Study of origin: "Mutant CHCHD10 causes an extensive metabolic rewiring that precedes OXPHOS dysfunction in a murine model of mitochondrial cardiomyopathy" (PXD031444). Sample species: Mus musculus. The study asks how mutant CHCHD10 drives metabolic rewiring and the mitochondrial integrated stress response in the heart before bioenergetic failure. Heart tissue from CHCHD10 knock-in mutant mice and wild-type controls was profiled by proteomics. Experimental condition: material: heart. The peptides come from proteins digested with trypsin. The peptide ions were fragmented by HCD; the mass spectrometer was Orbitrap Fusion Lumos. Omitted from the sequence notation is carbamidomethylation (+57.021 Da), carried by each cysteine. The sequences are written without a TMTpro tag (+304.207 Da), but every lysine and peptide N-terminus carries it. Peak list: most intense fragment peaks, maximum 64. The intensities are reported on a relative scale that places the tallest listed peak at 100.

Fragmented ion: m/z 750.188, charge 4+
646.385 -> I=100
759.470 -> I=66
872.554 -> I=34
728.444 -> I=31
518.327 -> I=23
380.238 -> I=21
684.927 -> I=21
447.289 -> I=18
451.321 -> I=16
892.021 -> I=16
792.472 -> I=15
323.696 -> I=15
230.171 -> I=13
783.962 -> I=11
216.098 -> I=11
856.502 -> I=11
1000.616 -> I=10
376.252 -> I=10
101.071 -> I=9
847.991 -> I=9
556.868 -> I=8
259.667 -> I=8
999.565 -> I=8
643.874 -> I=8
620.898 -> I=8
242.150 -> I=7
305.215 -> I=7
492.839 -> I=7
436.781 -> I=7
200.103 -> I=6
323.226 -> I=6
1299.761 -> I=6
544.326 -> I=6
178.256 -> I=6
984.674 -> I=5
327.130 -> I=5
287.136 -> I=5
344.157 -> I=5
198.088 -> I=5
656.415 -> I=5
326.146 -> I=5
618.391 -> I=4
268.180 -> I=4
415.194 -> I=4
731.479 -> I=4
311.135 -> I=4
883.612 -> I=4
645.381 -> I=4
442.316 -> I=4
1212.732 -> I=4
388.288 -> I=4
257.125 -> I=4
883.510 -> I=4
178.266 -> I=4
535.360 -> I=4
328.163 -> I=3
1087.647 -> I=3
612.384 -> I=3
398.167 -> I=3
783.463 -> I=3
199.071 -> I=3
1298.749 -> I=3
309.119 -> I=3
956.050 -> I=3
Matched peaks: 101.07 is imm(Q), 198.09 is int(QS-18), 200.10 is int(AQ), 216.10 is int(QS), 242.15 is int(QL), 257.13 is int(QQ), 287.14 is int(SQA), 305.22 is tag ion, 326.15 is int(QSQ-18), 328.16 is int(QAQ), 344.16 is int(QSQ), 376.25 is b1, 415.19 is int(QSQA), 442.32 is y2^2, 447.29 is b2, 451.32 is y1, 492.84 is y3^2, 518.33 is b3, 556.87 is y4^2, 612.38 is y5-17^2, 618.39 is a4, 620.90 is y5^2, 646.39 is b4, 656.42 is y6^2, 684.93 is y7^2, 728.44 is y8^2, 731.48 is a5, 759.47 is b5, 783.46 is y9-18^2, 783.96 is y9-17^2, 792.47 is y9^2, 847.99 is y10-17^2, 856.50 is y10^2, 872.55 is b6, 883.51 is y11-17^2, 892.02 is y11^2, 956.05 is y12^2, 984.67 is y3, 999.57 is y13^2, 1000.62 is b7, 1087.65 is b8
Peptide: AAAQLLQSQAQQSGAQQTKK
P(correct): 99%
Mods: only the fixed ones | Monoisotopic mass: 2996.7189 Da | Explained intensity: 79% | Protein: Septin-11 (Septin11, Q8C1B7) | Organism: Mus musculus | Order not shown by the fragments: none